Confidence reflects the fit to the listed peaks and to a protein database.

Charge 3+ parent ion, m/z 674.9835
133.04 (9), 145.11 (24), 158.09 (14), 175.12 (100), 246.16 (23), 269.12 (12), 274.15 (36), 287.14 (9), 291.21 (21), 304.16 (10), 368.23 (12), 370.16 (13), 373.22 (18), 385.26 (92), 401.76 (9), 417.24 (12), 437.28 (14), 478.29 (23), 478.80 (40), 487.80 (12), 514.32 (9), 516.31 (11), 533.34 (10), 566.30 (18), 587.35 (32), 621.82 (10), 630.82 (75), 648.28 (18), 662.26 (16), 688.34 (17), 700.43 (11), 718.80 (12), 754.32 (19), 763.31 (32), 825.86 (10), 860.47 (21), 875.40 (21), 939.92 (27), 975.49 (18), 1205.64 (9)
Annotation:
175.12  y1
630.82  y10(2+)
274.15  b1
587.35  y5
763.31  b5
145.11  whole tag
246.16  a1
875.40  y14(2+)
860.47  y7
754.32  b11(2+)
975.49  y8
566.30  y9(2+)
373.22  b2
648.28  b4
688.34  y11(2+)
662.26  b9(2+)
158.09  y1-NH3
417.24  y3
718.80  b10(2+)
516.31  y4
700.43  y6
825.86  y13(2+)
304.16  y2
621.82  y10-H2O(2+)
133.04  imm C(cam)
287.14  y2-NH3
Leading candidate: [iTRAQ4plex]-EVC[Carbamidomethyl]DDERDC[Carbamidomethyl]IAVLER
Chance of being right: 0.99
Modifications: an iTRAQ 4-plex tag on the N-terminus, carbamidomethylation on C3 and carbamidomethylation on C9 | Molecular formula: C78[13C]3H135N24[15N]O31S2 | Calculated mass: 2021.9268 Da | Mass error: +0.9 ppm | Bond coverage: 13 of 14 | Protein's organism: Mus musculus

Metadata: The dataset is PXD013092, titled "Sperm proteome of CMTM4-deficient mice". The specimen is from Mus musculus. The sample: material: sperm; itraq mix: Cmtm4 knockout and wild type. Enzyme: trypsin. Which instrument? Q Exactive.